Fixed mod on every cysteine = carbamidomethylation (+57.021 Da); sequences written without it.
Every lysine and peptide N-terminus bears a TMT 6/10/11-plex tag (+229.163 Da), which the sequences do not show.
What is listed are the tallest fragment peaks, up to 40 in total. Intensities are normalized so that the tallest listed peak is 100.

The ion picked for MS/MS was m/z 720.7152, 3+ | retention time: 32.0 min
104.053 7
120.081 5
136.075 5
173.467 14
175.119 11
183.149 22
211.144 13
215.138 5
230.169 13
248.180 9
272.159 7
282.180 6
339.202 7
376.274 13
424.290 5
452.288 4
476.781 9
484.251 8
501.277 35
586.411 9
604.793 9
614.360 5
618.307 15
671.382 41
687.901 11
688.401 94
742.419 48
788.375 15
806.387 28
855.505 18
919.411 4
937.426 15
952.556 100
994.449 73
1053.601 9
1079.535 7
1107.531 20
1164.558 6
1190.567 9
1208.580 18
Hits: {"SWDTSMGLTPLAGLPGATR": "99%"}
Precursor error: -0.5 ppm
Explained intensity: 76%
Protein match: Probable acetate kinase (CTHT_0010030, G0S0H4)
Protein positions: 240-258
Taxon: Chaetomium thermophilum
Observed mass: 2159.124 Da
Annotated peaks: 104.053 = M immonium, 175.119 = y1, 183.149 = int. PL-CO, 211.144 = int. PL, 215.138 = int. LT, 230.169 = cleaved tag, 272.159 = int. GLT, 282.180 = int. PLA, 339.202 = int. PLAG, 452.288 = int. PLAGL, 476.781 = y10²⁺, 484.251 = y5-NH3, 501.277 = y5, 614.360 = y6, 618.307 = b3, 671.382 = y7, 742.419 = y8, 788.375 = b5-H2O, 806.387 = b5, 855.505 = y9, 919.411 = b6-H2O, 937.426 = b6, 952.556 = y10, 994.449 = b7, 1053.601 = y11, 1079.535 = a8, 1107.531 = b8, 1190.567 = b9-H2O, 1208.580 = b9

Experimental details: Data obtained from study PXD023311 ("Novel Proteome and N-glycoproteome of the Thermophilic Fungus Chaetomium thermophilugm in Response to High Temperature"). Sample species: Thermochaetoides thermophila. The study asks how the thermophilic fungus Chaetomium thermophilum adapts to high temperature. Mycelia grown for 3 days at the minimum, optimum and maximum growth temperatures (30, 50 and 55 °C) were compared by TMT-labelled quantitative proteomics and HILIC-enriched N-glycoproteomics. Sample details: strain: CGMCC 3.17990; material: mycelium; medium: CCM medium; time: 3 days growth; temperature: 30, 50 and 55 °C mixed in one TMT set; fraction: 5. Proteolytic enzyme: trypsin. MS/MS on Q Exactive Plus, fragmentation by HCD.